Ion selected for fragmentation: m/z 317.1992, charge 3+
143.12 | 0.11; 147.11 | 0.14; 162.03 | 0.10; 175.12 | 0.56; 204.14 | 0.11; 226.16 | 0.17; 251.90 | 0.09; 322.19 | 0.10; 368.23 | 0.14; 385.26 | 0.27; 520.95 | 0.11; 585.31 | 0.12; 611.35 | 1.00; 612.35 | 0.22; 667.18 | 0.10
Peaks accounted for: 175.12: y1+, 385.26: y3+, 611.35: y5+, 368.23: y3-NH3+, 226.16: int(PK)
Best match: LPKPEPLR
Confidence: fairly high, 90%
PTMs: none
Elemental formula: C44H76N12O11
Theoretical neutral mass: 948.5757 Da
Precursor mass error: +0.1 ppm
Intensity explained: 64%
Bond coverage: 3 of 7
Stretches of unproven order: L1-K3, P4-E5, P6-L7

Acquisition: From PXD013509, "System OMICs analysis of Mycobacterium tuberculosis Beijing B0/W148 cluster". The analysed material came from Mycobacterium tuberculosis. Recorded for this sample: material: cells; medium: Middlebrook 7H9 with OADC; extract: whole-cell lysate, in-gel trypsin digest. Proteins were subjected to digestion with trypsin. Instrument = Q Exactive.